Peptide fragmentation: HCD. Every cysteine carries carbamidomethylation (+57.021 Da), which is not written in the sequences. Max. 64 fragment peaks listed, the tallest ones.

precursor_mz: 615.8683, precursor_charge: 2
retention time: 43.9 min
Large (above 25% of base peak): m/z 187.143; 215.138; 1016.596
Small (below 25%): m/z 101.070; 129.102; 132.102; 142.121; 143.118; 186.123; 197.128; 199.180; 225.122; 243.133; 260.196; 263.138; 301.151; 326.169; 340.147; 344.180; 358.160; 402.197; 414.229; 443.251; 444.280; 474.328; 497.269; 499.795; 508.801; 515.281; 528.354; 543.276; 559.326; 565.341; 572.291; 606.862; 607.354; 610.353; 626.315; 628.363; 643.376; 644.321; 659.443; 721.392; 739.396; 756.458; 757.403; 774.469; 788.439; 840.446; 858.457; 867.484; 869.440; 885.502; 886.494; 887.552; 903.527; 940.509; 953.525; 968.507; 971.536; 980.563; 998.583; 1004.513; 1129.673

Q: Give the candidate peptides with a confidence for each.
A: TIELDGKTIKL
Match probability: 99%

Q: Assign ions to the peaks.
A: 132.10 [y1]; 260.20 [y2]; 474.33 [y4]; 659.44 [y6]; 774.47 [y7]; 887.55 [y8]; 444.28 [y8^2]; 1016.60 [y9]; 508.80 [y9^2]; 1129.67 [y10]; 565.34 [y10^2]; 215.14 [b2]; 344.18 [b3]; 572.29 [b5]; 757.40 [b7]; 858.46 [b8]; 971.54 [b9]; 756.46 [y7-H2O]; 998.58 [y9-H2O]; 499.80 [y9-H2O^2]; 197.13 [b2-H2O]; 326.17 [b3-H2O]; 739.40 [b7-H2O]; 840.45 [b8-H2O]; 953.53 [b9-H2O]; 187.14 [a2]; 606.86 [parent-H2O^2]; 607.35 [parent-NH3^2]; 186.12 [int(GK)]; 225.12 [int(IE-H2O)]; 243.13 [int(IE)]; 301.15 [int(DGK)]; 340.15 [int(ELD-H2O)]; 358.16 [int(ELD)]; 402.20 [int(DGKT)]

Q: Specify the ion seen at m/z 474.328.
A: At m/z 474.328: y4, corresponding to the last 4 residues (TIKL), charge 1+.

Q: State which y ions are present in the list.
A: y1, y2, y4, y6, y7, y8, y9 and y10.